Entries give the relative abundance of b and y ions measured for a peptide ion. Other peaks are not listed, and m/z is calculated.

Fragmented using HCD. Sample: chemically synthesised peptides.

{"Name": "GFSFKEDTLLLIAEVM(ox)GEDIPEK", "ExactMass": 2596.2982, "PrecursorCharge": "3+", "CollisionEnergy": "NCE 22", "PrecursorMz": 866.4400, "mass": [147.1128,276.1554,373.2082,486.2922,513.2505,517.2471,569.7926,601.3192,617.2870,626.3346,673.8290,682.8766,718.3952,730.3618,782.9165,787.3832,811.3621,832.4507,905.9684,934.4186,999.0004,1025.4939,1033.4871,1056.5139,1113.0559,1138.5779,1162.5297,1233.5668,1251.6620,1346.6508,1364.7460,1435.7832,1564.8257,1663.8942], "ab": [4,2,100,5,1,2,9,4,4,23,4,18,13,3,11,17,1,6,4,19,2,6,10,19,22,10,12,14,13,4,8,3,2,1], "assignment": ["y(1)+","y(2)+","y(3)+","y(4)+","b(9)++","y(9)++","b(10)++","y(5)+","y(11)++","b(11)++","y(12)++","b(12)++","b(13)++","y(6)+","b(14)++","y(7)+","b(7)+","b(15)++","b(16)++","y(8)+","b(18)++","b(9)+","y(9)+","b(19)++","b(20)++","b(10)+","y(10)+","y(11)+","b(11)+","y(12)+","b(12)+","b(13)+","b(14)+","b(15)+"]}

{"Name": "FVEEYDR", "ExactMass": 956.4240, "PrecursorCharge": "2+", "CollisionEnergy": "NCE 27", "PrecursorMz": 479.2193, "mass": [175.1190,247.1441,290.1459,376.1867,405.6851,453.2092,582.2518,711.2944,810.3629], "ab": [7,19,2,2,1,9,16,100,13], "assignment": ["y(1)+","b(2)+","y(2)+","b(3)+","y(6)++","y(3)+","y(4)+","y(5)+","y(6)+"]}

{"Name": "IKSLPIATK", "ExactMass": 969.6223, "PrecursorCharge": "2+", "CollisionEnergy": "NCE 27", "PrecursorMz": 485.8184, "mass": [147.1128,242.1863,248.1605,319.1976,329.2183,429.2764,442.3024,529.3344,642.4185,729.4505,857.5455], "ab": [3,16,3,4,3,33,2,19,7,100,8], "assignment": ["y(1)+","b(2)+","y(2)+","y(3)+","b(3)+","y(8)++","b(4)+","y(5)+","y(6)+","y(7)+","y(8)+"]}

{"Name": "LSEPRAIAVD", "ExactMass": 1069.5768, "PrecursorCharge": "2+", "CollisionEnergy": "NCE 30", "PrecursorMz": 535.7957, "mass": [134.0448,201.1234,233.1132,304.1503,327.6821,330.1660,384.2242,419.7427,469.2769,583.3198,644.3726,654.3569,741.4254,767.4410,838.4781,870.4680,937.5466,957.5000], "ab": [18,12,25,2,1,2,6,13,1,1,2,6,36,16,100,14,15,18], "assignment": ["y(1)+","b(2)+","y(2)+","y(3)+","b(6)++","b(3)+","b(7)++","b(8)++","b(9)++","b(5)+","y(6)+","b(6)+","y(7)+","b(7)+","b(8)+","y(8)+","b(9)+","y(9)+"]}

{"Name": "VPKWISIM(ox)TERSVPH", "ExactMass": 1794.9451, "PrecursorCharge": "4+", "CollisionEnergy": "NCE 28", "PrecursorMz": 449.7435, "mass": [156.0768,197.1284,253.1295,352.1979,362.5185,413.2143,482.2588,486.7320,533.9485,543.2740,566.2995,586.7900,595.3311,624.3868,643.3321,711.4188,722.8845,724.3737,736.3718,800.4193,825.4213,972.4567,1172.5729], "ab": [20,2,40,1,2,6,1,21,19,13,100,34,1,2,15,3,7,1,37,5,3,2,2], "assignment": ["y(1)+","b(2)+","y(2)+","y(3)+","y(9)+++","y(7)++","b(12)+++","y(8)++","y(13)+++","y(9)++","y(14)+++","y(10)++","y(5)+","b(5)+","y(11)++","b(6)+","b(12)++","y(6)+","y(12)++","y(13)++","y(7)+","y(8)+","y(10)+"]}

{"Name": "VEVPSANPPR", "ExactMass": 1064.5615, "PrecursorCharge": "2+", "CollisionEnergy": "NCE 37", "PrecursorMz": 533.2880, "mass": [175.1190,229.1183,328.1867,369.2245,369.6983,483.2674,554.3045,641.3365,738.3893,837.4577,966.5003], "ab": [4,72,2,15,26,5,10,22,100,14,3], "assignment": ["y(1)+","b(2)+","b(3)+","y(3)+","y(7)++","y(4)+","y(5)+","y(6)+","y(7)+","y(8)+","y(9)+"]}